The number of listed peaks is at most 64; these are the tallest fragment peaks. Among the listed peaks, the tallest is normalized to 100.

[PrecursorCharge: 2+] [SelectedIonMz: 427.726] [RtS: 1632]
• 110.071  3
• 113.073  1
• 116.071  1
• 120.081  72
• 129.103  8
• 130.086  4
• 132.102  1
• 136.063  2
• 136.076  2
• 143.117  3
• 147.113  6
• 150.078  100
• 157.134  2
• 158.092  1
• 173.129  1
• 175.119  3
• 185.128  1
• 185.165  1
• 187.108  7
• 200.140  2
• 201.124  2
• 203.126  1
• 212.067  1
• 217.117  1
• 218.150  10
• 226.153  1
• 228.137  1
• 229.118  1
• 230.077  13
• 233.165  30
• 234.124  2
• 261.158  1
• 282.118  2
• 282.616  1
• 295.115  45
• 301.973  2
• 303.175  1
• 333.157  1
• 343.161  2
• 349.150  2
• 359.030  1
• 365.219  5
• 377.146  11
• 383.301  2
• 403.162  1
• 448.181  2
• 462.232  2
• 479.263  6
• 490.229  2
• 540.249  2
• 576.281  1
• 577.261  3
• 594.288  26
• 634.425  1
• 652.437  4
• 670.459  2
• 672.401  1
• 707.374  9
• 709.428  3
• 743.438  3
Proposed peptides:
1. FIDNFAK (99%)
PTMs: none | Formula: C41H59N9O11 | Monoisotopic mass: 853.4334 Da | Backbone bonds with an ion: 6 of 6 | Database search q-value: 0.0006 | Residues the ladder does not order: none
Identified fragments:
immonium F 120.081
y1-H2O+ 129.103
y1-NH3+ 130.086
y1+ 147.113
y2-H2O+ 200.140
y2-NH3+ 201.124
y2+ 218.150
int(ID) 229.118
int(DN) 230.077
a2+ 233.165
b2+ 261.158
int(NFA) 333.157
int(IDN) 343.161
y3+ 365.219
int(DNF) 377.146
int(DNFA) 448.181
y4-NH3+ 462.232
y4+ 479.263
b4+ 490.229
y5-H2O+ 576.281
y5-NH3+ 577.261
y5+ 594.288
y6+ 707.374

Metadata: Proteolysis was carried out with trypsin. Tandem mass spectra were obtained on Q Exactive by means of HCD fragmentation.